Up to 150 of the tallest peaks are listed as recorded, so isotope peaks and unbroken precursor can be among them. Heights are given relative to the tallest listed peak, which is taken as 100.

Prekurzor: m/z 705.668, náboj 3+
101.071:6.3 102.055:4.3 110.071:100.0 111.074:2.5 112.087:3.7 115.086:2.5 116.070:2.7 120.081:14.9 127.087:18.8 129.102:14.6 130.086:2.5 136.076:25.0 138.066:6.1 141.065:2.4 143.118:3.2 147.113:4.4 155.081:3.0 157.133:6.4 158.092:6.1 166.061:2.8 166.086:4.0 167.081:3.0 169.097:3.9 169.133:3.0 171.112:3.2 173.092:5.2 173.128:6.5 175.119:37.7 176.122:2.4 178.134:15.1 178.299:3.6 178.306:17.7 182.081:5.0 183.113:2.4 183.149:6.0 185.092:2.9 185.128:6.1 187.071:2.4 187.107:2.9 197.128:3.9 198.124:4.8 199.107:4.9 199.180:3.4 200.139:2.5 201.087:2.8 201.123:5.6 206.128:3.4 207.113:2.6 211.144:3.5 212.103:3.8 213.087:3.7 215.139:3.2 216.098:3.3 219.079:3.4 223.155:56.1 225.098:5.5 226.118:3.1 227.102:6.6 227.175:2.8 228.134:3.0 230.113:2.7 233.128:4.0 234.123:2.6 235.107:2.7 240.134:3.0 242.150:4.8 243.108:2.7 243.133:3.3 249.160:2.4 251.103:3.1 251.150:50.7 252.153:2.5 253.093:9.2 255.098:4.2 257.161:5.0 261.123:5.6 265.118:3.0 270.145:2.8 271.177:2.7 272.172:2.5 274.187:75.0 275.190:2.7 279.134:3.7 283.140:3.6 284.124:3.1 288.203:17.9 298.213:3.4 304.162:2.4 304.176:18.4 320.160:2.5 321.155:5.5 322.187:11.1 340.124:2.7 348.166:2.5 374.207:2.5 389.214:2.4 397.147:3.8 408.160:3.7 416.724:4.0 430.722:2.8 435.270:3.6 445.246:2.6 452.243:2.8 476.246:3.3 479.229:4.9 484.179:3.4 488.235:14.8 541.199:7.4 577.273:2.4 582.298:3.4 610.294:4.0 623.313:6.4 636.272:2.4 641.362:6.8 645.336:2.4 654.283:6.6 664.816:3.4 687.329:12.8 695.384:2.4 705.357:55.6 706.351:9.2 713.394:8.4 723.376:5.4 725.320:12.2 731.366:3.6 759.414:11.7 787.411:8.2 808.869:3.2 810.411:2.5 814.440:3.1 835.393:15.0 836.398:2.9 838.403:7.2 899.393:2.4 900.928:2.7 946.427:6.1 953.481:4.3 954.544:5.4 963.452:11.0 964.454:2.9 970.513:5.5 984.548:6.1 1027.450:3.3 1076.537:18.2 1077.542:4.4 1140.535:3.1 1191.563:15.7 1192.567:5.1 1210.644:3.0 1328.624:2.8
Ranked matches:
1. HLALGSGSHDLQEM[Oxidation]FSDVR: very high
PTMs: oxidation on M14; Formula: C89H139N27O31S; Intensity explained: 53%; Backbone bonds with an ion: 13 of 18; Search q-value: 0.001; From protein: Nucleoside phosphorylase domain-containing protein (O3P69_014619, A0AAW0U0D3); Protein positions: 58-76; Neutral mass: 2113.982 Da; Peptide ends: one end was not made by the enzyme; Residues the ladder does not order: H1-L2, G5-S8, E13-M14
Peak assignments:
110.07  immonium H
274.19  y(2)
223.16  a(2)
251.15  b(2)
175.12  y(1)
304.18  b(3)-H2O
1076.54  y(9)-CH4SO
1191.56  y(10)-CH4SO
835.39  y(7)-CH4SO
120.08  immonium F
488.24  b(10)++
322.19  b(3)
963.45  y(8)-CH4SO
253.09  HD internal
706.35  y(6)-CH4SO
157.13  LA-CO internal
623.31  y(5)
101.07  immonium Q
158.09  y(1)-NH3
185.13  LA internal
225.10  SH internal
723.38  b(8)
1192.57  y(10)-CH4SO M+1
257.16  y(2)-NH3
479.23  b(10)-H2O++
242.15  LQ internal
1077.54  y(9)-CH4SO M+1
102.06  immonium E
397.15  GSHD internal
112.09  immonium R-NH3
435.27  b(4)
664.82  b(13)-NH3++
298.21  LAL internal
476.25  y(4)
1027.45  y(8)
143.12  LG-CO internal
171.11  LG internal
1140.54  y(9)
964.45  y(8)-CH4SO M+1
836.40  y(7)-CH4SO M+1
1328.62  b(13)-NH3
430.72  b(9)++
230.11  y(4)-NH3++
275.19  y(2) M+1
340.12  SHD internal
235.11  FS internal
207.11  FS-CO internal
252.15  b(2) M+1
111.07  immonium H M+1
389.21  y(3)
176.12  y(1) M+1
695.38  a(8)
899.39  y(7)

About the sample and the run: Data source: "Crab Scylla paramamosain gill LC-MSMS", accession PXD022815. The origin of the sample is Scylla paramamosain. Cleavage enzyme: trypsin. The peptide ions were fragmented by HCD; the mass spectrometer was Orbitrap Fusion Lumos.